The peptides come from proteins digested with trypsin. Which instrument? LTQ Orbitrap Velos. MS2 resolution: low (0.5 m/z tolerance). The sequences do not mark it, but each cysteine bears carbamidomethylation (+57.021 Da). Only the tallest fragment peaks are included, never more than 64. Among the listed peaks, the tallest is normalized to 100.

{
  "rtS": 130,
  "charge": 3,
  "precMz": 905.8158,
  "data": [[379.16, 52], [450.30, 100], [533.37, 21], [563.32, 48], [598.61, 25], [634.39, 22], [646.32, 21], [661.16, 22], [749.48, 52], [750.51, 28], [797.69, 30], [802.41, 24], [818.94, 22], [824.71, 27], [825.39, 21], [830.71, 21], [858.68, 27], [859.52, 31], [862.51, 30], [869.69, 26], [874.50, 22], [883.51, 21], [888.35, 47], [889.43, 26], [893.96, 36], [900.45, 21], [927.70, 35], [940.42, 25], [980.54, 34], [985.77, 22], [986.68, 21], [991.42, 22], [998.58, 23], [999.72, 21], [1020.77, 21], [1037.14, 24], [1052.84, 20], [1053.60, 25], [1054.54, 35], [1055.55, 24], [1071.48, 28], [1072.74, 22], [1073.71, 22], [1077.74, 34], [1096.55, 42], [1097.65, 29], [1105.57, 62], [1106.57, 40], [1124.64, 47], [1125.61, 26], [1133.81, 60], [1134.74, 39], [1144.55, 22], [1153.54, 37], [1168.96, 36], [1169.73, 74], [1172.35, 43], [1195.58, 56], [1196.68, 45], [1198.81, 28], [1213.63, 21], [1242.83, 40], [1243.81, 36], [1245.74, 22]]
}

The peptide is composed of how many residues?
Number of residues: 26.

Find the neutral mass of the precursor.
The m/z less the proton mass (1.00728), all multiplied by 3, is 2714.426 Da.

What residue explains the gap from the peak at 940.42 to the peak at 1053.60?
Here the gap is 113.18, a match for leucine or isoleucine (L/I) with its residue mass of 113.08.

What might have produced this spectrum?
ILPM(ox)VQEILAASGASLNEIDALAFGR
Match confidence: confident

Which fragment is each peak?
379.16 y3; 450.30 y4; 563.32 y5; 634.39 y6; 862.51 y8; 991.42 y9; 1105.57 y10; 888.35 y18++; 940.42 b8; 1053.60 b9; 1124.64 b10; 1195.58 b11; 927.70 b18++; 1133.81 b22++; 1168.96 b23++; 1242.83 b24++; 749.48 y7 or b15++; 1106.57 y10 isotope; 1125.61 b10 isotope

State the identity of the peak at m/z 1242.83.
Ion b24++ is the peak at m/z 1242.83: the first 24 residues (ILPMVQEILAASGASLNEIDALAF), charge 2+.

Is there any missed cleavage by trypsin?
Zero missed sites.

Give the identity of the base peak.
m/z 450.30 is assigned as y4, that is, the last 4 residues (AFGR), charge 1+.